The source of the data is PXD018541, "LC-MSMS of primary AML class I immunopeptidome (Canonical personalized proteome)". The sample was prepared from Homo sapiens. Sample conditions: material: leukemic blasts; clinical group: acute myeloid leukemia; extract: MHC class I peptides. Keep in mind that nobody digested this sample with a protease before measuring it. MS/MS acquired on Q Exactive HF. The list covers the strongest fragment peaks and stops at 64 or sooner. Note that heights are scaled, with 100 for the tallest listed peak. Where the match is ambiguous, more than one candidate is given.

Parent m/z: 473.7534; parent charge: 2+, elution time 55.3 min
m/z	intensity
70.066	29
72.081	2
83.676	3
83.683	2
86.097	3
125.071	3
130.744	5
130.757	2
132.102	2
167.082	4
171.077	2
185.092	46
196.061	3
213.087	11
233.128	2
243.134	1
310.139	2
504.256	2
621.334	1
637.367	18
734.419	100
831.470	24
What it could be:
1. DPPYSRVI [firm]
Chemical formula: C43H67N11O13; Precursor error: +0.3 ppm; Bonds covered: 4 of 7; Taxon: Homo sapiens; Residues whose order the peaks leave open: Y4-V7
Labelled peaks: y1 +I = 132.102 | y5 = 637.367 | y6 +P = 734.419 | y7 +P = 831.470 | b2 +DP = 213.087 | b3 +P = 310.139 | a2 = 185.092 | int(PYSR) = 504.256 | imm. P = 70.066 | imm. V = 72.081 | imm. L/I = 86.097